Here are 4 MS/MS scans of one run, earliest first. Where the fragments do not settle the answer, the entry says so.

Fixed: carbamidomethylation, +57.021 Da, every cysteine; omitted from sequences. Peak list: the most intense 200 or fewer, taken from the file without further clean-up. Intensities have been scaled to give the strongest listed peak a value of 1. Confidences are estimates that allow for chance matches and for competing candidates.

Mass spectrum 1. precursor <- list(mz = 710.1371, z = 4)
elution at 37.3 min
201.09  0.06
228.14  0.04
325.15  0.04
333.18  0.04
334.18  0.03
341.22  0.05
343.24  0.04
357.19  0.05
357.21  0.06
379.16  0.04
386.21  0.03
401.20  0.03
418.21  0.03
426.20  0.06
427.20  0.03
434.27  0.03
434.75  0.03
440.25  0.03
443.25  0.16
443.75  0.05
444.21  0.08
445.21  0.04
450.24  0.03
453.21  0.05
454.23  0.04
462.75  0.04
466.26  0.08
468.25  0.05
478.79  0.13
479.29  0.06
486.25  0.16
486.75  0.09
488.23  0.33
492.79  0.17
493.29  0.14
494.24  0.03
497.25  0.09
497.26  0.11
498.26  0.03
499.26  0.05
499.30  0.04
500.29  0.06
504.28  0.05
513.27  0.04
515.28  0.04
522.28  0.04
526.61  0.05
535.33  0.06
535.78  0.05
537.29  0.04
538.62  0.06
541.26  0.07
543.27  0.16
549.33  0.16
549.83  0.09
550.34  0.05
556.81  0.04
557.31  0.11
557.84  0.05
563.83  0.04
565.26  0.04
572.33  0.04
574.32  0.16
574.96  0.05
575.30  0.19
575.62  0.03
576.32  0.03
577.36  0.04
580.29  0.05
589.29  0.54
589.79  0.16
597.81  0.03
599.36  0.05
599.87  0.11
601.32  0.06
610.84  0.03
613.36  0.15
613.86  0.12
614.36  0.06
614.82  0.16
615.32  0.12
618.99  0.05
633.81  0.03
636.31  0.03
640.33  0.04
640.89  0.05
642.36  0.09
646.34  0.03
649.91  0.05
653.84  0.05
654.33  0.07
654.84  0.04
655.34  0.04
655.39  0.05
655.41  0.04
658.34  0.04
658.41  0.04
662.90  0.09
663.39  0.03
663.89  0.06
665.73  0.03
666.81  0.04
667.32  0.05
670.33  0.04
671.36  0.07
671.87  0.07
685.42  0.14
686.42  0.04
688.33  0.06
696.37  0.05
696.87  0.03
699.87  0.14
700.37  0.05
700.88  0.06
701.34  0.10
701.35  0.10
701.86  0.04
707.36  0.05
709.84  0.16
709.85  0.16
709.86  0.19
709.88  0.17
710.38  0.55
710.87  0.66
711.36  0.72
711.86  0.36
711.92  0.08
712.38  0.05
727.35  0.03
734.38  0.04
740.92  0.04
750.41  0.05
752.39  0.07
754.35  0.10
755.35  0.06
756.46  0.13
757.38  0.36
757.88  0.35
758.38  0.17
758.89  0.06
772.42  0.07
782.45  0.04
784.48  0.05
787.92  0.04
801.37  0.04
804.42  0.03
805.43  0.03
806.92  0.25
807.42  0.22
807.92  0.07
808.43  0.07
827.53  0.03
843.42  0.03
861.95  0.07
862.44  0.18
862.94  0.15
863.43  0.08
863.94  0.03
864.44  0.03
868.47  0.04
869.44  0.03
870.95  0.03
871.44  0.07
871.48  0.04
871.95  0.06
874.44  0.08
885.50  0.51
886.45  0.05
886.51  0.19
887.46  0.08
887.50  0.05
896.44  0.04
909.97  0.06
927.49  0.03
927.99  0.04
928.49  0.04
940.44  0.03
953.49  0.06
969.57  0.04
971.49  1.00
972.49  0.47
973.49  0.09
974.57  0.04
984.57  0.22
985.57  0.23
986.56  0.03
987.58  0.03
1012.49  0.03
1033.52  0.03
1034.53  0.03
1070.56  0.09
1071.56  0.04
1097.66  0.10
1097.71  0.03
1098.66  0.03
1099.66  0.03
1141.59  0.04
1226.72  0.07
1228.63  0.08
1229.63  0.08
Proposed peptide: KKVESIAEVLQVN[Deamidated]GISAVPYHAGLDAK
Conf.: 0.99
Fragment annotation:
333.18  y3+
574.32  y6+
874.44  y8+
971.49  y9+
486.25  y9++
1070.56  y10+
535.78  y10++
1141.59  y11+
1228.63  y12+
614.82  y12++
671.36  y13++
699.87  y14++
757.38  y15++
806.92  y16++
870.95  y17++
927.49  y18++
572.33  b5+
685.42  b6+
756.46  b7+
885.50  b8+
443.25  b8++
984.57  b9+
492.79  b9++
1097.66  b10+
549.33  b10++
613.36  b11++
662.90  b12++
953.49  y9-H2O+
861.95  y17-H2O++
862.44  y17-NH3++
868.47  b8-NH3+
434.75  b8-NH3++
401.20  internal-ESIA
497.25  internal-VPYH
443.75  b8++ 13C
486.75  y9++ 13C
493.29  b9++ 13C
498.26  internal-VPYH 13C
549.83  b10++ 13C
613.86  b11++ 13C
614.36  b11++ 13C2
615.32  y12++ 13C
663.39  b12++ 13C
686.42  b6+ 13C
700.37  y14++ 13C
757.88  y15++ 13C
758.38  y15++ 13C2
758.89  y15++ 13C3
807.42  y16++ 13C
807.92  y16++ 13C2
808.43  y16++ 13C3
862.94  y17-NH3++ 13C
863.43  y17-NH3++ 13C2
863.94  y17-NH3++ 13C3
886.51  b8+ 13C
927.99  y18++ 13C
928.49  y18++ 13C2
972.49  y9+ 13C
973.49  y9+ 13C2
985.57  b9+ 13C
1071.56  y10+ 13C
1098.66  b10+ 13C
1099.66  b10+ 13C2
1229.63  y12+ 13C

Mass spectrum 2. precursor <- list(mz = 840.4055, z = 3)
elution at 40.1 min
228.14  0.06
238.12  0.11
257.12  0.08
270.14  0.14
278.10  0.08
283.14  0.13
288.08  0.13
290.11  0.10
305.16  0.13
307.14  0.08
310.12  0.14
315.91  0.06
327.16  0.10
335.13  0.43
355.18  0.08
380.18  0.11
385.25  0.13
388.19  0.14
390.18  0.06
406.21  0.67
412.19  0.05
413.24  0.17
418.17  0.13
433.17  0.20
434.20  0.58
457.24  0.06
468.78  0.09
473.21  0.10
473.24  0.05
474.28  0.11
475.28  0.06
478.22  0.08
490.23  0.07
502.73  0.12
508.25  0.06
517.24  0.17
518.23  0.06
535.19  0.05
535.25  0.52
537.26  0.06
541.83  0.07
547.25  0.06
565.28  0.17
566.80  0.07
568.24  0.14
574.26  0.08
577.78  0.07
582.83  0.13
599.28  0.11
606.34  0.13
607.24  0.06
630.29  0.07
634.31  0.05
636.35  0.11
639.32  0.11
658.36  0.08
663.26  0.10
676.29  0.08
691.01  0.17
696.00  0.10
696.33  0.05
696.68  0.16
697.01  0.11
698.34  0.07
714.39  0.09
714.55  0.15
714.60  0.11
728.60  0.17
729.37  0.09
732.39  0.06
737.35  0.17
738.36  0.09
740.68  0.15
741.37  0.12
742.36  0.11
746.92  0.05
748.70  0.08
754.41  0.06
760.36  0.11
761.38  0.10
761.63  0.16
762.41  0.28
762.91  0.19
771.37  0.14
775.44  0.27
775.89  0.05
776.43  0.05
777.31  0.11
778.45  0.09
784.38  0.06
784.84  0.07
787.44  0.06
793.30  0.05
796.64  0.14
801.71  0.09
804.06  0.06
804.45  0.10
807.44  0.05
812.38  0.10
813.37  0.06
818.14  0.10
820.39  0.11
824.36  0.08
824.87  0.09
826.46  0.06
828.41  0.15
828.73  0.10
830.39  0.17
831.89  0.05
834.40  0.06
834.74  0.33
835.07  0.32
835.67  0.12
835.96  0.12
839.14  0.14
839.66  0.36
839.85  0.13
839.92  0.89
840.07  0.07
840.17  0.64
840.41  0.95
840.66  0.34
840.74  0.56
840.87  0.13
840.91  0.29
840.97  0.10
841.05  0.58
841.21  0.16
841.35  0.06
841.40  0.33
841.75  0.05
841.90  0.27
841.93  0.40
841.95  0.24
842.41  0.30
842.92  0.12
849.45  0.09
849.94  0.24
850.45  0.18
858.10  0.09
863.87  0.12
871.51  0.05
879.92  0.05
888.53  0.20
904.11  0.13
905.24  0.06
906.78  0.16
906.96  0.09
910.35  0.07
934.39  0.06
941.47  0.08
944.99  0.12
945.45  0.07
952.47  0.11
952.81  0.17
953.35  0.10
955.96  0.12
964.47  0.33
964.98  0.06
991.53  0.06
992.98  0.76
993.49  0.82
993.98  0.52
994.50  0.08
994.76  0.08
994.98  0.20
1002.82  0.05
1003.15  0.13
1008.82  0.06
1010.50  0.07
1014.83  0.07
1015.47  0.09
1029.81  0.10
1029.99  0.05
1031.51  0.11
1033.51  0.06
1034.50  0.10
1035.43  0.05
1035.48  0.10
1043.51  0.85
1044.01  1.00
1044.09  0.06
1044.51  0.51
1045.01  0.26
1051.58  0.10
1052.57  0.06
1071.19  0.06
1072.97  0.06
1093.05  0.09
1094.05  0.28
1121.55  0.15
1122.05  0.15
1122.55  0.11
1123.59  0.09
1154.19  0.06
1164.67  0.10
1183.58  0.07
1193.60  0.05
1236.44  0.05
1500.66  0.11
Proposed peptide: GGYGVTGN[Deamidated]DSSPDFLYLSTIGNKR
Conf.: 0.98
Fragment annotation:
474.28  y4+
775.44  y7+
888.53  y8+
1051.58  y9+
1164.67  y10+
582.83  y10++
762.41  y13++
849.45  y15++
906.96  y16++
964.47  y17++
992.98  y18++
1043.51  y19++
1093.05  y20++
1121.55  y21++
335.13  b4+
434.20  b5+
535.25  b6+
457.24  y4-NH3+
871.51  y8-NH3+
955.96  y17-NH3++
1034.50  y19-H2O++
517.24  b6-H2O+
574.26  b7-H2O+
307.14  a4+
406.21  a5+
834.40  prec-H2O+++
834.74  prec-NH3+++
840.41  prec+++
288.08  internal-GN[Deamidated]D
473.24  internal-PDFL
475.28  y4+ 13C
762.91  y13++ 13C
835.07  prec-NH3+++ 13C
840.74  prec+++ 13C
964.98  y17++ 13C
993.49  y18++ 13C
993.98  y18++ 13C2
1044.01  y19++ 13C
1044.51  y19++ 13C2
1045.01  y19++ 13C3
1122.05  y21++ 13C
1122.55  y21++ 13C2

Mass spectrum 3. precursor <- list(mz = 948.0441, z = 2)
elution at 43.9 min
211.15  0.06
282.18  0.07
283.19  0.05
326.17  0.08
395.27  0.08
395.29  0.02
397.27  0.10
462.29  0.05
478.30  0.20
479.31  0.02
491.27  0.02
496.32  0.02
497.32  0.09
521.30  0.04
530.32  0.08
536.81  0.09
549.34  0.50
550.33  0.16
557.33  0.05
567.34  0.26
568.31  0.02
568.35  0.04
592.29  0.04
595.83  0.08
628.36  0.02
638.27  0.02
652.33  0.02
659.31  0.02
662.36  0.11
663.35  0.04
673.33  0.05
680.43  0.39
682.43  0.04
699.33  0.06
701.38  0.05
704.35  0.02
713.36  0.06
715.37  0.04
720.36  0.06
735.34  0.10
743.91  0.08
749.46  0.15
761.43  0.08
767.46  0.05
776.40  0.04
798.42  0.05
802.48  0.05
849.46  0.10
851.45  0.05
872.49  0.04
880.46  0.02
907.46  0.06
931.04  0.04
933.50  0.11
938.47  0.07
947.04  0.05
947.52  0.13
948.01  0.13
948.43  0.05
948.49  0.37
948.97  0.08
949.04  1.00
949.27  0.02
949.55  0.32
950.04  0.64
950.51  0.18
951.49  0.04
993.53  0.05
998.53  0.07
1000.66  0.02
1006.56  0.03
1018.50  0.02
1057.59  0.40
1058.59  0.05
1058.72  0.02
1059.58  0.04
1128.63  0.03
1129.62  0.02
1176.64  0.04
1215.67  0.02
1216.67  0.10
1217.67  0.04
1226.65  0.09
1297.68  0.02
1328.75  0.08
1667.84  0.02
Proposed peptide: [Delta:H(2)C(2)]-IAALTAISAPIANAETLTK
Conf.: 0.90
Fragment annotation:
462.29  y4+
662.36  y6+
776.40  y7+
1057.59  y10+
1128.63  y11+
1215.67  y12+
1328.75  y13+
211.15  b2+
282.18  b3+
395.27  b4+
496.32  b5+
567.34  b6+
680.43  b7+
767.46  b8+
478.30  b5-H2O+
549.34  b6-H2O+
749.46  b8-H2O+
568.35  b6+ 13C
1058.59  y10+ 13C

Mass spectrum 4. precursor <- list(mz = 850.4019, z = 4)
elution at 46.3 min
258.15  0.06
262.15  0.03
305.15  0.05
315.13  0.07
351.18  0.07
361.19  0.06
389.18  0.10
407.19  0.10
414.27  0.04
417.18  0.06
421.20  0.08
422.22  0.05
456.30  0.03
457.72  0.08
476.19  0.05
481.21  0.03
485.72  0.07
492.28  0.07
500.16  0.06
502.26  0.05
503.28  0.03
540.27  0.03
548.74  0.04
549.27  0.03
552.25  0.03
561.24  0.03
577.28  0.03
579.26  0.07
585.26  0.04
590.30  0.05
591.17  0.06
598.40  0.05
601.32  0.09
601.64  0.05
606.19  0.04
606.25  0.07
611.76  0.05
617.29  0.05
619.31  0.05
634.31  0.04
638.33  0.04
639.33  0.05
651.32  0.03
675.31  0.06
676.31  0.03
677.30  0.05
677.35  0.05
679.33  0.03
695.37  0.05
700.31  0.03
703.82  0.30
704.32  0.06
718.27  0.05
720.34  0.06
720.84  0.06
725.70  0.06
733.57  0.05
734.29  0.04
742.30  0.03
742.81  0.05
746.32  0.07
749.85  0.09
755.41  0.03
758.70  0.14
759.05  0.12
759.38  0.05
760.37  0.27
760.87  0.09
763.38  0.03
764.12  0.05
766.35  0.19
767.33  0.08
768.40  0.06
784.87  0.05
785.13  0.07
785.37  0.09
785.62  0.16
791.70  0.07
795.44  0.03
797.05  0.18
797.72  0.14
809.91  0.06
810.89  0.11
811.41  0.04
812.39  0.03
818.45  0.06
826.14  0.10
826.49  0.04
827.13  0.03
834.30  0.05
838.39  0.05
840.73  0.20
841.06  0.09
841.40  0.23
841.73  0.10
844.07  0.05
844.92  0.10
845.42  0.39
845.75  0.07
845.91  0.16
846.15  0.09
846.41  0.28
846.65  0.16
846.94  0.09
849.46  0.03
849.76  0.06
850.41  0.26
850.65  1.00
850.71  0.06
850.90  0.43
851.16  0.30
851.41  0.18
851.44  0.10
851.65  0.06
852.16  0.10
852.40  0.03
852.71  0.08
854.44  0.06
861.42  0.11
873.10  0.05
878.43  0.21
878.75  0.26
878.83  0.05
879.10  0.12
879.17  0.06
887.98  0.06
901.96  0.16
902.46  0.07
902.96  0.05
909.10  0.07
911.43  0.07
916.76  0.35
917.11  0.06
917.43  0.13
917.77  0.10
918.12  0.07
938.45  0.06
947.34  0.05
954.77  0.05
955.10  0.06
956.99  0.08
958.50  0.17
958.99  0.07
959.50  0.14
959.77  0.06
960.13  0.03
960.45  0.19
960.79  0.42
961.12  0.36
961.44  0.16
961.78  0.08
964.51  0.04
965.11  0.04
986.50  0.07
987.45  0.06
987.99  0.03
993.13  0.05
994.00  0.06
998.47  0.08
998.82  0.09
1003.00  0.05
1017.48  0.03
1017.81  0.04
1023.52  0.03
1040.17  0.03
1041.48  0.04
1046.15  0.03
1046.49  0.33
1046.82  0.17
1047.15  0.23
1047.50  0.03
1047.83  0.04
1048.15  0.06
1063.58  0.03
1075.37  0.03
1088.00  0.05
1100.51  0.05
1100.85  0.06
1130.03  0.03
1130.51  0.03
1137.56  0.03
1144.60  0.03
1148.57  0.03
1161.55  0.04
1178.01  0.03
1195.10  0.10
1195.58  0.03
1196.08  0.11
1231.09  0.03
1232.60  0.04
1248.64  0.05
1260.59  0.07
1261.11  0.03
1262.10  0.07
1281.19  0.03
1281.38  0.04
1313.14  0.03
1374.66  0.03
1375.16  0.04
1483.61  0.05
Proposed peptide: VYSGLMDIMDDNELLAVIGHEIGHVAN[Deamidated]NDSR
Conf.: 0.80
Close rivals: VYSGLMDIMDDNELIAVIGHEIGHVANN[Deamidated]DSR (0.10); VYSGLMDIMDDNELIAVIGHEIGHVAN[Deamidated]NDSR (0.05)
Fragment annotation, assuming the first:
262.15  y2+
606.25  y5+
677.30  y6+
485.72  y9++
675.31  y12++
703.82  y13++
760.37  y14++
809.91  y15++
540.27  y15+++
845.42  y16++
901.96  y17++
601.64  y17+++
958.50  y18++
639.33  y18+++
1137.56  y21++
758.70  y21+++
1195.10  y22++
797.05  y22+++
1260.59  y23++
840.73  y23+++
878.43  y24+++
1374.66  y25++
916.76  y25+++
960.45  y26+++
1046.15  y29+++
784.87  y29++++
1100.51  y30+++
407.19  b4+
651.32  b6+
766.35  b7+
1483.61  b13+
1046.49  b29+++
389.18  b4-H2O+
502.26  b5-H2O+
861.42  b8-H2O+
846.15  prec-NH3++++
850.41  prec++++
704.32  y13++ 13C
760.87  y14++ 13C
785.13  y29++++ 13C
850.65  prec++++ 13C
850.90  prec++++ 13C2
851.16  prec++++ 13C3
902.46  y17++ 13C
902.96  y17++ 13C2
960.79  y26+++ 13C
961.12  y26+++ 13C2
1046.82  b29+++ 13C
1047.15  b29+++ 13C2
1047.50  b29+++ 13C3
1100.85  y30+++ 13C
1375.16  y25++ 13C

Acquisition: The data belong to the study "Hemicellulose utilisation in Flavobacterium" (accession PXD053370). Sampled organism(s): Flavobacterium sp. F52. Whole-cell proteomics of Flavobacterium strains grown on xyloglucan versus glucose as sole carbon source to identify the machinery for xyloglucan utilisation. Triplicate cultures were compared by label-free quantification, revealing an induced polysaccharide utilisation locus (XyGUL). Experimental condition: strain: DSM2064 (UW101); material: whole cells; medium: minimal A medium with xyloglucan. Digestion was done with trypsin. Instrument: Orbitrap Fusion.